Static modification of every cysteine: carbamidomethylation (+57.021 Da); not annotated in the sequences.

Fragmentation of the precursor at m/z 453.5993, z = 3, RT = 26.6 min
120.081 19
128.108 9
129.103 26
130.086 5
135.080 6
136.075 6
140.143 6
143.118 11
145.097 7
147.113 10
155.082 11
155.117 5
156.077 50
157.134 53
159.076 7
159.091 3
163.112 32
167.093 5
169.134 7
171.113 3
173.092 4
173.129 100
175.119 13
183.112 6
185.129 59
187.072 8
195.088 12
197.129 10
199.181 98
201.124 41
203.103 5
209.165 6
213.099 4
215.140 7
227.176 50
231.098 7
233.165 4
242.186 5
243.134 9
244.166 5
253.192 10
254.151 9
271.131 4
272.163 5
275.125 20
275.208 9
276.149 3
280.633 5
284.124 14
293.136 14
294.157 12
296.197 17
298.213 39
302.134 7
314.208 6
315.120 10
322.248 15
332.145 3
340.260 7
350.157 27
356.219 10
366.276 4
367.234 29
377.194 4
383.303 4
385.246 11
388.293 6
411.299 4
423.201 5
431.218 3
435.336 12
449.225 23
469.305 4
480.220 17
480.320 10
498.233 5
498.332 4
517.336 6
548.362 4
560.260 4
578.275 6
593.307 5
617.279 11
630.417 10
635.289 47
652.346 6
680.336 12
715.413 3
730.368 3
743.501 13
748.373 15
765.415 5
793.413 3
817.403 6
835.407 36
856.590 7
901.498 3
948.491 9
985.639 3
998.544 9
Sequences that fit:
1. LLALLSLGEVGHH, probability 0.99
Mods: none
Error: +3.1 ppm
Share of listed intensity explained: 39%
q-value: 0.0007
Protein's organism: Homo sapiens
Neutral mass: 1357.776 Da
Fragment ions: 156.077 [y1 +H]; 293.136 [y2 +H]; 350.157 [y3 +G]; 449.225 [y4 +V]; 635.289 [y6 +GE]; 748.373 [y7 +L]; 835.407 [y8 +S]; 948.491 [y9 +L]; 227.176 [b2 +LL]; 298.213 [b3 +A]; 411.299 [b4 +L]; 275.125 [y2-18]; 332.145 [y3-18]; 431.218 [y4-18]; 560.260 [y5-18]; 280.633 [y5-18^2+]; 617.279 [y6-18]; 730.368 [y7-18]; 817.403 [y8-18]; 209.165 [b2-18]; 199.181 [a2]; 383.303 [a4]; 294.157 [internal-VGH]; 296.197 [internal-LLS-18]; 314.208 [internal-LLS]; 385.246 [internal-ALLS]; 423.201 [internal-EVGH]

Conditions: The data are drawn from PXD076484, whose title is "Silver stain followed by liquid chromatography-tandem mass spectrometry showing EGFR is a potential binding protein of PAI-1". Sampled organism(s): Homo sapiens. Proteins were proteolysed with trypsin. Instrument: Q Exactive Plus, HCD.